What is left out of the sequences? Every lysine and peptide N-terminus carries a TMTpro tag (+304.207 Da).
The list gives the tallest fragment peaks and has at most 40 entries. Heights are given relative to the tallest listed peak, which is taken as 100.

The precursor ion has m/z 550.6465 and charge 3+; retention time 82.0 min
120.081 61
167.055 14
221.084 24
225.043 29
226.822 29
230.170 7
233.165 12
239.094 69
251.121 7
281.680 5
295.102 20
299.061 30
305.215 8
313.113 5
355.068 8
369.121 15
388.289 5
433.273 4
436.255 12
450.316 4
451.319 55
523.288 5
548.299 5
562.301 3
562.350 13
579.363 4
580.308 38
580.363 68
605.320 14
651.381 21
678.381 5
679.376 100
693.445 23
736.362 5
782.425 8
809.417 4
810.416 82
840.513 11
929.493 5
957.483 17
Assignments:
451.319 → y1 +K
580.363 → y2 +E
693.445 → y3 +L
840.513 → y4 +F
436.255 → b1 +M
523.288 → b2 +S
580.308 → b3 +G
679.376 → b4 +V
810.416 → b5 +M
957.483 → b6 +F
562.350 → y2-H2O
281.680 → y2-H2O(2+)
562.301 → b3-H2O
651.381 → a4
782.425 → a5
929.493 → a6
120.081 → immonium F
305.215 → tag ion
Assignment: MSGVMFLEK
Assignment confidence: 99%
Modifications: only the fixed ones | Formula: C62[13C]14H126N12[15N]4O19S2 | Error: -0.1 ppm | Protein: Probable chemoreceptor glutamine deamidase CheD (cheD, A0A162H134) | Residues: 230-238 | Taxon: Bdellovibrio bacteriovorus | Neutral mass: 1648.918 Da | Order not fixed by the main ion series: none

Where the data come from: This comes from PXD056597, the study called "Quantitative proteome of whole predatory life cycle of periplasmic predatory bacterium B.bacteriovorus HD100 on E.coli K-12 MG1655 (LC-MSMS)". The biological source of the sample is Bdellovibrio bacteriovorus HD100. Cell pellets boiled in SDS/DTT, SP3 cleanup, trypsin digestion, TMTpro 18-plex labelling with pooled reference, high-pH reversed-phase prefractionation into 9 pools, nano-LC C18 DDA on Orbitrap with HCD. Sample details: strain: HD100 and K-12 MG1655; material: cell pellet; genotype: wild type; medium: Ca/HEPES buffer. Proteolysis: trypsin. Data acquired on Orbitrap Fusion Lumos.